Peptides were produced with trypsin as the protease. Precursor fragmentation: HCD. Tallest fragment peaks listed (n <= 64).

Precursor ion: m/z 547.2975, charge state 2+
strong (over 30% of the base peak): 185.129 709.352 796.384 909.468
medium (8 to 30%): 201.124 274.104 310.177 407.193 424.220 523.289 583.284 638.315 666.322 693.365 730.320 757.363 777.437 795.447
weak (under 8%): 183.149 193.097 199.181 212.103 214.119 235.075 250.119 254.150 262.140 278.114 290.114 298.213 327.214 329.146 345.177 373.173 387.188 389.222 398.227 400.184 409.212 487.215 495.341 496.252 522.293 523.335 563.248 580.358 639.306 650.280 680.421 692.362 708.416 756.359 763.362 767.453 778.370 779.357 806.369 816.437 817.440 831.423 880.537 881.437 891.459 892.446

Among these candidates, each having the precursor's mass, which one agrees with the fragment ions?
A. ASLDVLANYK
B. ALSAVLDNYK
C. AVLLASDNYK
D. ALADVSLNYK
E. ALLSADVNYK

E. Ion matches (b and y): 3 for A, 4 for B, 2 for C, 4 for D and 9 for E.

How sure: confident, 99%
Marked peaks: b2 (185.13); int(LS) (201.12); int(VN) (214.12); int(NY-CO) (250.12); int(SAD) (274.10); int(NY) (278.11); b3 (298.21); y2 (310.18); int(DVN) (329.15); int(SADV) (373.17); int(LSAD) (387.19); int(ADVN) (400.18); y3-NH3 (407.19); y3 (424.22); y4 (523.29); y5 (638.32); y6 (709.35); y7-H2O (778.37); y7-NH3 (779.36); y7 (796.38); y8-H2O (891.46); y8-NH3 (892.45); y8 (909.47)
Probable second peptide in the scan: GLRPVGQSIM[+15.9949]SSSFR (3+), giving b3 (327.21); y4 (496.25); b5 (523.34); b6 (580.36); y5 (583.28); b7 (708.42); y6 (730.32); b8 (795.45)